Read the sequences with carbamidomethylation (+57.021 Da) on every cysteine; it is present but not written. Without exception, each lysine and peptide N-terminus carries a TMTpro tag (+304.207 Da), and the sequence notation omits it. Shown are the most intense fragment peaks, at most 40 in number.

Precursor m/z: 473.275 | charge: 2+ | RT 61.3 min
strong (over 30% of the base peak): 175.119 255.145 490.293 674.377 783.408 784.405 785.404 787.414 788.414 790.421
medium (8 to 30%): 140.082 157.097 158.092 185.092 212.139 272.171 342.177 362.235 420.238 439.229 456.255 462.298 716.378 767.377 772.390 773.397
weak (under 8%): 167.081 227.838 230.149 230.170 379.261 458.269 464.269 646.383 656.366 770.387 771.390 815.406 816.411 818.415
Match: GAGPSPR (98%)
Calculated mass: 944.5364 Da
Backbone bonds with an ion: 4 of 6
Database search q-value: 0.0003
Order taken from the database: A2-G3, P4-S5
Ion assignments: y1 at 175.119; y2 at 272.171; y4 at 456.255; b1 at 362.235; b3 at 490.293; b5 at 674.377; y1-NH3 at 158.092; y2-NH3 at 255.145; y3-NH3 at 342.177; y4-NH3 at 439.229; b5-H2O at 656.366; a3 at 462.298; a5 at 646.383; parent-H2O++ at 464.269

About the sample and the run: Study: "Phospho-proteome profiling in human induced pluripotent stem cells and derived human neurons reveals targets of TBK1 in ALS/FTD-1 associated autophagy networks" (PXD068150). The sample under study is from Homo sapiens. The sample: method: TMTpro 18-plex, Orbitrap HCD MS2. Proteolysis was carried out with trypsin. Precursor fragmentation: HCD.